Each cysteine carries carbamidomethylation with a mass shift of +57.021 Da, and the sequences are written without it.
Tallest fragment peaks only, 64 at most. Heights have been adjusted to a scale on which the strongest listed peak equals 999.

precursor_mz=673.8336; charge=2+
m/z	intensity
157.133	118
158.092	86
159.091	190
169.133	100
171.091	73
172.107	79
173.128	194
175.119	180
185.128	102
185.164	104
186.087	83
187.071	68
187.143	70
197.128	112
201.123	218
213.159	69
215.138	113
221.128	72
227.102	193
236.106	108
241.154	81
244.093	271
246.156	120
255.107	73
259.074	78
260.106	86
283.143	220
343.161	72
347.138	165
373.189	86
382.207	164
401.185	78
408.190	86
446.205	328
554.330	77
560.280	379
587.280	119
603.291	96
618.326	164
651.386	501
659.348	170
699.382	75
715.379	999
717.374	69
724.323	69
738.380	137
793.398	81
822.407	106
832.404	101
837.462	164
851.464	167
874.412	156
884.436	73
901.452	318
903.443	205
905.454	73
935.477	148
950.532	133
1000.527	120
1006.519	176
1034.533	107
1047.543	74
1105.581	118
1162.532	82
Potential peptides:
* AIMQAAEEVAEGK (90%)
Modifications: none
Monoisotopic mass: 1345.6548 Da
Precursor mass error: -1.6 ppm
Cleavages seen: 3 of 12
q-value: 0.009
Observed mass: 1345.653 Da
Fragment matches: y9 903.443, a2 157.133, b2 185.128, y8 832.404, y8-NH3++ 408.190, y11 1162.532

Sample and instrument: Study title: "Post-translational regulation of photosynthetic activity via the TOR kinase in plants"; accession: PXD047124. Taxonomy: Nicotiana benthamiana. The sample: material: leaf; treatment: biotin labelling; time: 30 min; extract: streptavidin enrichment of biotinylated proteins. Digestion of the proteins employed trypsin. Tandem mass spectra were obtained on Q Exactive by means of HCD fragmentation.